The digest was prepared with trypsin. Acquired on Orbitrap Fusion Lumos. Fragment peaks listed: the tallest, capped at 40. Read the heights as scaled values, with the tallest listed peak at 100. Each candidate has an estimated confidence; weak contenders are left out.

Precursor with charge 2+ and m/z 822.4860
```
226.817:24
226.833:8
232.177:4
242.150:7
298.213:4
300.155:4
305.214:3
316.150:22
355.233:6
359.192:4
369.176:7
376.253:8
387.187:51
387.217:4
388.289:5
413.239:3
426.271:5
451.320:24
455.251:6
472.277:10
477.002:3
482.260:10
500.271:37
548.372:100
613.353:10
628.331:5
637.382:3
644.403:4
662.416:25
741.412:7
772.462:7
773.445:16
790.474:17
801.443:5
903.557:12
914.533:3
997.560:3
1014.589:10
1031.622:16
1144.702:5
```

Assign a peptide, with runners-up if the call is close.
SDIALIQIQNPK[+304.2071] (prob. 99%)

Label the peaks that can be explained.
internal-IQ: 242.150
internal-IAL: 298.213
internal-DIA: 300.155
tag ion: 305.214
b3: 316.150
internal-LIQ: 355.233
a4: 359.192
b4-H2O: 369.176
b4: 387.187
internal-DIAL: 413.239
internal-ALIQ: 426.271
y1: 451.320
a5: 472.277
b5-H2O: 482.260
b5: 500.271
y2: 548.372
b6: 613.353
y3-H2O: 644.403
y3: 662.416
b7: 741.412
y4-H2O: 772.462
y4-NH3: 773.445
y4: 790.474
y5: 903.557
y6-NH3: 1014.589
y6: 1031.622
y7: 1144.702

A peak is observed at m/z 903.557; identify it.
That's y5 at m/z 903.557, in other words the last 5 residues (IQNPK), charge 1+.

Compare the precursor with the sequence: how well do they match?
The calculated value is m/z 822.4862, and the resulting error is -0.3 ppm.